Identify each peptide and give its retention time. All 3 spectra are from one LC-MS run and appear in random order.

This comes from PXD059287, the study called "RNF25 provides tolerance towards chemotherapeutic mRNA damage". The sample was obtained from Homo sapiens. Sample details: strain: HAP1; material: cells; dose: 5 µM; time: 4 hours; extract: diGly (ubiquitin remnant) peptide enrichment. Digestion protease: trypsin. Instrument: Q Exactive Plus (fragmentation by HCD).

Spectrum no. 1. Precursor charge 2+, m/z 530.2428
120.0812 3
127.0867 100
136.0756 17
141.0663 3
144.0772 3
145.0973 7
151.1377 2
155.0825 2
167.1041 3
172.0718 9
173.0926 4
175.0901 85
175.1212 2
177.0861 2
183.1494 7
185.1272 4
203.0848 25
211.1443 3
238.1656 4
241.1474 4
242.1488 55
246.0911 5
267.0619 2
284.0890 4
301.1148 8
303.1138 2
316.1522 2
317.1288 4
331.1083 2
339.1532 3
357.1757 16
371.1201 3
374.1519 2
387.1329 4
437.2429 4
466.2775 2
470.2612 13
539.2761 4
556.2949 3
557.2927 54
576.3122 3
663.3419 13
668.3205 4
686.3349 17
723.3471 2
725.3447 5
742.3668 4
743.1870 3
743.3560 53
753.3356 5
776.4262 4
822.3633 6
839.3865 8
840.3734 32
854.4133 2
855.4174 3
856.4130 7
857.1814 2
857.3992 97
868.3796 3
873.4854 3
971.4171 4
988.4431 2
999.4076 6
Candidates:
#1 AMNGESLDGR(+10)	99%
Annotation:
- 185.1272: y1+
- 242.1488: y2+
- 357.1757: y3+
- 470.2612: y4+
- 557.2927: y5+
- 686.3349: y6+
- 743.3560: y7+
- 857.3992: y8+
- 988.4431: y9+
- 203.0848: b2+
- 317.1288: b3+
- 374.1519: b4+
- 539.2761: y5-H2O+
- 668.3205: y6-H2O+
- 725.3447: y7-H2O+
- 839.3865: y8-H2O+
- 840.3734: y8-NH3+
- 971.4171: y9-NH3+
- 175.0901: a2+
- 144.0772: internal NG-CO
- 172.0718: internal NG
- 246.0911: internal MN
- 301.1148: internal NGE
- 303.1138: internal MNG
- 316.1522: internal SLD
RT (min): 25.3

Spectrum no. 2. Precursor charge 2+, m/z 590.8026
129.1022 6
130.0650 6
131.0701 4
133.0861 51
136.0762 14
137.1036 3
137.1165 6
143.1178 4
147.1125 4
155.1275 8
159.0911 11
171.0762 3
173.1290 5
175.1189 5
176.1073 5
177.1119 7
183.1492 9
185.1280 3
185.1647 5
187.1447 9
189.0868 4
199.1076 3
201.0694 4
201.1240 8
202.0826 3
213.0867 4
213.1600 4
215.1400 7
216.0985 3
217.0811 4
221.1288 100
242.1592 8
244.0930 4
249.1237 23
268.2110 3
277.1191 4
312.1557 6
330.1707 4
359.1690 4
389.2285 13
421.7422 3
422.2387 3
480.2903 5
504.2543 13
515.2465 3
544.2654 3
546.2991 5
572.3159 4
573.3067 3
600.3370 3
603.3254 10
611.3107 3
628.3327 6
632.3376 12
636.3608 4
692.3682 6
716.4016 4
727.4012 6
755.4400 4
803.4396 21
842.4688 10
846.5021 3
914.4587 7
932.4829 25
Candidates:
#1 TFESLVDFSK(+8)	99%
Annotation:
- 155.1275: y1+
- 242.1592: y2+
- 389.2285: y3+
- 504.2543: y4+
- 603.3254: y5+
- 716.4016: y6+
- 803.4396: y7+
- 932.4829: y8+
- 249.1237: b2+
- 137.1165: y1-H2O+
- 221.1288: a2+
- 173.1290: internal SL-CO
- 185.1647: internal LV-CO
- 189.0868: internal ES-CO
- 201.1240: internal SL
- 213.1600: internal LV
- 217.0811: internal ES
- 277.1191: internal FE
RT (min): 61.7

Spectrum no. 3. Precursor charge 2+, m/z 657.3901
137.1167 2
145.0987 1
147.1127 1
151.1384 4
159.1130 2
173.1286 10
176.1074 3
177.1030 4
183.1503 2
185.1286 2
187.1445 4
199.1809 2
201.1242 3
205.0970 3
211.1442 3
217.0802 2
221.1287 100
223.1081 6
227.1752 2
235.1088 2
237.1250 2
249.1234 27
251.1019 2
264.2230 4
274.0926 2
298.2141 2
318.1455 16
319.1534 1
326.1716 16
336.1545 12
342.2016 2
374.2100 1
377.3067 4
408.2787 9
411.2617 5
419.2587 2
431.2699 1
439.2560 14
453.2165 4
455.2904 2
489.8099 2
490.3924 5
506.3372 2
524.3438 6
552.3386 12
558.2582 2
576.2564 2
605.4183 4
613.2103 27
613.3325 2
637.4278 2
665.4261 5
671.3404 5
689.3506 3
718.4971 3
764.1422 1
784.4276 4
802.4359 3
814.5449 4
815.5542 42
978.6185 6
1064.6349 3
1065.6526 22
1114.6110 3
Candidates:
#1 TFSYPLDLLLK(+4)	99%
Annotation:
- 151.1384: y1+
- 264.2230: y2+
- 377.3067: y3+
- 490.3924: y4+
- 605.4183: y5+
- 718.4971: y6+
- 815.5542: y7+
- 408.2787: y7++
- 978.6185: y8+
- 489.8099: y8++
- 1065.6526: y9+
- 249.1234: b2+
- 336.1545: b3+
- 318.1455: b3-H2O+
- 221.1287: a2+
- 183.1503: internal PL-CO
- 199.1809: internal LL-CO
- 211.1442: internal PL
- 223.1081: internal SY-CO
- 227.1752: internal LL
- 235.1088: internal FS
- 251.1019: internal SY
- 326.1716: internal PLD
- 342.2016: internal LDL
- 374.2100: internal YPL
- 439.2560: internal PLDL
- 455.2904: internal LDLL
- 552.3386: internal PLDLL
- 665.4261: internal PLDLLL
RT (min): 80.8